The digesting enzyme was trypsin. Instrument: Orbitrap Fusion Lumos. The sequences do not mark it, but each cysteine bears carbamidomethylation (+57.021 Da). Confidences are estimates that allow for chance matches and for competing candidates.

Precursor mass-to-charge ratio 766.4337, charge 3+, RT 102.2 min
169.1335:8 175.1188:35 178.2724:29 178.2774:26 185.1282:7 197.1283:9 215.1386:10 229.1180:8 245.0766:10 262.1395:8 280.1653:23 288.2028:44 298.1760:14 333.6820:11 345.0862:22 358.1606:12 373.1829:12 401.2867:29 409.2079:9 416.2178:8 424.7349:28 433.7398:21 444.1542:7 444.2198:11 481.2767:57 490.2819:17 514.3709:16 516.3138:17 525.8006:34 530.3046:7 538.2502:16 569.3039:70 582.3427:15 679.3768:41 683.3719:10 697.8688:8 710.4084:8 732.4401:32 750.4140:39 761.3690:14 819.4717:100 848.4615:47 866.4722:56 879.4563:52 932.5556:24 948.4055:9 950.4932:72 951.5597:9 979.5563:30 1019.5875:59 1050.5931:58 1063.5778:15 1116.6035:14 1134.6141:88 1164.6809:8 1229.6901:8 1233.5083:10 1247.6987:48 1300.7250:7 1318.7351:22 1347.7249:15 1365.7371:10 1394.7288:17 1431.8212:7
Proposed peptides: {"RTDPVPVTIALDSLSW(diox)LLLR": "90%"}
Elemental formula: C104H173N27O31
Calculated monoisotopic mass: 2296.2791 Da
Matched intensity: 71%
Measured neutral mass: 2296.279 Da
Stretches of unproven order: R1-D3, P4-V5, V7-T8
Annotation: 169.1335 int(PV-CO); 175.1188 y1; 185.1282 int(IA); 197.1283 int(PV); 215.1386 int(TI); 229.1180 int(LD); 280.1653 int(PVT-H2O); 288.2028 y2; 298.1760 int(PVT); 333.6820 b6²⁺; 373.1829 b3; 401.2867 y3; 409.2079 int(DPVP); 424.7349 b8-H2O²⁺; 433.7398 b8²⁺; 481.2767 b9-H2O²⁺; 490.2819 b9²⁺; 514.3709 y4; 525.8006 b10²⁺; 569.3039 b5; 582.3427 b11²⁺; 683.3719 b13²⁺; 732.4401 y5; 819.4717 y6; 848.4615 b8-H2O; 866.4722 b8; 932.5556 y7; 951.5597 a9; 979.5563 b9; 1019.5875 y8; 1050.5931 b10; 1116.6035 y9-H2O; 1134.6141 y9; 1229.6901 y10-H2O; 1247.6987 y10; 1300.7250 y11-H2O; 1318.7351 y11; 1347.7249 b13-H2O; 1365.7371 b13; 1431.8212 y12